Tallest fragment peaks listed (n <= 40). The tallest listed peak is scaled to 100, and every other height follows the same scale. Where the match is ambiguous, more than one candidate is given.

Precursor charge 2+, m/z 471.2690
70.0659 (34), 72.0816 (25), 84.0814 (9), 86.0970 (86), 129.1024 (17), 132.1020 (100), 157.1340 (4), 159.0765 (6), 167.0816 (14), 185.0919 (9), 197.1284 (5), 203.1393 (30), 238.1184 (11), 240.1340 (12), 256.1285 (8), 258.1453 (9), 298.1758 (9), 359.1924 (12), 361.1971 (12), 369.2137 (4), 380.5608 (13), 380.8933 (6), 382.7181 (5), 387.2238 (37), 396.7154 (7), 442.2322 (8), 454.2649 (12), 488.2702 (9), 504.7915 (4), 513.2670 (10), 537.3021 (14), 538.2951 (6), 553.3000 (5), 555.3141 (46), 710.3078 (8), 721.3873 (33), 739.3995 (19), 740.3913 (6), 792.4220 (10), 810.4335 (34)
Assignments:
132.1020 y1 +L
203.1393 y2 +A
387.2238 y4 +PS
488.2702 y5 +T
258.1453 b2 +KE
454.2649 b4 +PV
555.3141 b5 +T
739.3995 b7 +PS
810.4335 b8 +A
369.2137 y4-H2O
240.1340 b2-H2O
537.3021 b5-H2O
721.3873 b7-H2O
361.1971 b7-H2O^2
792.4220 b8-H2O
396.7154 b8-H2O^2
159.0765 internal SA
167.0816 internal PS-H2O
185.0919 internal PS
197.1284 internal PV
238.1184 internal PSA-H2O
256.1285 internal PSA
298.1758 internal PVT
553.3000 internal PVTPSA
70.0659 imm(P)
72.0816 imm(V)
84.0814 imm(K-NH3)
86.0970 imm(L/I)
Ranked matches:
- KEPVTPSAL	firm
Explained intensity: 86%; Cleavages seen: 5 of 8; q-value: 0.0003; Organism: Homo sapiens; Measured neutral mass: 940.523 Da; Residues whose order the peaks leave open: K1-E2, P3-V4, P6-S7

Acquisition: Source organism: Homo sapiens. Sample details: strain: HMy2.C1R transfected with HLA-B*40:02; material: B lymphoblastoid cells; extract: HLA class I-bound peptides (W6/32 immunoaffinity, acid elution). Measurement was carried out with no protease digestion. Note that the data were acquired on Q Exactive with HCD fragmentation.